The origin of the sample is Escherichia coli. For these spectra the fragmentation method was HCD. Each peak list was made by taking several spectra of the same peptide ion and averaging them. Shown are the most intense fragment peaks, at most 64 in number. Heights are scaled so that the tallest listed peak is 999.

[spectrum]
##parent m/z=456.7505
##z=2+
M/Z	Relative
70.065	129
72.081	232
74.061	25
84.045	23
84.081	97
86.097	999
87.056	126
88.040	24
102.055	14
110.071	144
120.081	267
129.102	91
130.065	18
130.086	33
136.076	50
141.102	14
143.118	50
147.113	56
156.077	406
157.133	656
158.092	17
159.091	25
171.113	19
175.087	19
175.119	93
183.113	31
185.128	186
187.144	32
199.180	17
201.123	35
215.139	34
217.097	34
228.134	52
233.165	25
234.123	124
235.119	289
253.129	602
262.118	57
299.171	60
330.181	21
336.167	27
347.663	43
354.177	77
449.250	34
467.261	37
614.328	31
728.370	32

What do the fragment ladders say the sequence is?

The precursor's neutral mass is 911.486 Da, given m/z 456.7505 and charge 2+.

y ions: C-terminus first, starting mass water plus a proton (19.018):
y1 156.077: +137.059 = H
y2 253.129: +97.052 = P
y3 354.177: +101.048 = T
y4 467.261: +113.084 = L/I
y5 614.328: +147.067 = F
y6 728.370: +114.042 = N
End of the y ladder to MH+: 184.12 = a gap, perhaps A + L/I

Take a proton (1.007) as the start and read the b series from the N-terminus:
b2 185.128: +184.121 = a gap, perhaps A + L/I
b3 299.171: +114.043 = N

Partial sequence: <184.121>NFLTPH. Each L may be isoleucine.

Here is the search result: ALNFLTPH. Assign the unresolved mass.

184.121 = AL (calculated 184.121)
The peptide's calculated mass is 911.487 Da.

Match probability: 99%
Peak labels:
70.065 → imm P
74.061 → imm T
86.097 → imm L/I
87.056 → imm N
110.071 → imm H
120.081 → imm F
156.077 → y1
157.133 → a2
185.128 → b2
187.144 → internal-LT-CO
215.139 → internal-LT
228.134 → internal-LN
234.123 → internal-NF-CO
235.119 → y2-H2O
253.129 → y2
262.118 → internal-NF
299.171 → b3
336.167 → y3-H2O
354.177 → y3
449.250 → y4-H2O
467.261 → y4
614.328 → y5
728.370 → y6